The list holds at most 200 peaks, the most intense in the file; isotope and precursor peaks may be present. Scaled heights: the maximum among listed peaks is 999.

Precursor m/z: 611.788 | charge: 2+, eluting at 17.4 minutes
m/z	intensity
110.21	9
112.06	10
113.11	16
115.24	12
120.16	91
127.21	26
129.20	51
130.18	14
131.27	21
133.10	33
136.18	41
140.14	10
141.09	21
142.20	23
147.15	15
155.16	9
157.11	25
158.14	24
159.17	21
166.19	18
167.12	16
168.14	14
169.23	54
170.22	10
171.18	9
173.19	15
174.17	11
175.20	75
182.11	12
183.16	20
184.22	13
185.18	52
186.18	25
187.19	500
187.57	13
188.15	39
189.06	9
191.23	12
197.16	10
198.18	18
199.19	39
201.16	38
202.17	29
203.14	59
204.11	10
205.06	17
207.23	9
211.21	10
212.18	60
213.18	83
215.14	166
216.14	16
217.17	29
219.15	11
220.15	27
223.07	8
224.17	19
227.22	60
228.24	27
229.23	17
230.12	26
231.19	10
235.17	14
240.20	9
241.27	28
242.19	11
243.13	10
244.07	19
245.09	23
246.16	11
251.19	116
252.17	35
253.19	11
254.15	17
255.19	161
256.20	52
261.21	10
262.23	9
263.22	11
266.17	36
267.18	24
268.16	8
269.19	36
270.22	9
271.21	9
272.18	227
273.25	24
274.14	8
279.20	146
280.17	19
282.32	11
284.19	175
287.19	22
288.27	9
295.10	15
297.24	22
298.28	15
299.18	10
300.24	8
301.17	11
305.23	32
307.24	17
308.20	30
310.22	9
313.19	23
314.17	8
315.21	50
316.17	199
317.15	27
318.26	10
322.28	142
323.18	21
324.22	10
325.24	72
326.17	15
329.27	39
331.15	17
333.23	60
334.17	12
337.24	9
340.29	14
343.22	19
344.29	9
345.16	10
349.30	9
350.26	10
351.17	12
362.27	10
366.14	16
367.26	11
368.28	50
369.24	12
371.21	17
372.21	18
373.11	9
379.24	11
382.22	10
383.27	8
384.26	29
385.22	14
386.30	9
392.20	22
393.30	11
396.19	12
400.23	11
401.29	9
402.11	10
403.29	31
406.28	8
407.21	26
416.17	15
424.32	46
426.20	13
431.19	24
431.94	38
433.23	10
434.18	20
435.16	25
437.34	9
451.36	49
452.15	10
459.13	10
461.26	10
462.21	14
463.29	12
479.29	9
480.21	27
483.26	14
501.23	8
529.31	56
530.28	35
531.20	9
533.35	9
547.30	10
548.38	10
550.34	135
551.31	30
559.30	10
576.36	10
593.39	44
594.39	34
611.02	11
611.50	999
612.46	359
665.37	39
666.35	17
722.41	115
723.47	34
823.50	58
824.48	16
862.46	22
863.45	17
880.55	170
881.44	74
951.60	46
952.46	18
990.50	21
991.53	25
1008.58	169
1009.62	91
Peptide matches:
* DVGAGTGDVEFR, very high
Chemical formula: C51H79N15O20
Theoretical neutral mass: 1221.5626 Da
Explained intensity: 32%
Bonds covered: 10 of 11
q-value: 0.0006
Measured neutral mass: 1221.561 Da
Peptide ends: one end was not made by the enzyme
Order not fixed by the main ion series: D1-V2
Assignments:
ion	m/z
y_1	175.20
y_2	322.28
y_3	451.36
y_4	550.34
y_5	665.37
y_6	722.41
y_7	823.50
y_8	880.55
y_9	951.60
y_10	1008.58
b_2	215.14
b_3	272.18
b_4	343.22
b_5	400.23
y_2-NH3	305.23
y_8-H2O	862.46
y_10-H2O	990.50
b_2-H2O	197.16
b_3-H2O	254.15
b_4-H2O	325.24
b_5-H2O	382.22
b_6-H2O	483.26
a_2	187.19
a_4	315.21
a_5	372.21
imm. F	120.16
y_4 isotope	551.31
y_5 isotope	666.35
y_6 isotope	723.47
y_7 isotope	824.48
y_8 isotope	881.44
y_9 isotope	952.46
y_10 isotope	1009.62

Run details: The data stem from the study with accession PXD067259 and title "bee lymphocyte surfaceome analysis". In terms of species, the sample is from Apis mellifera. Recorded for this sample: material: hemocytes; extract: cell-surface tryptic shaving peptides. Peptides were generated by digestion with trypsin. The mass spectrometer used was Orbitrap Exploris 240, with HCD as the fragmentation method. Low-resolution MS/MS; allow 0.5 m/z on fragment masses.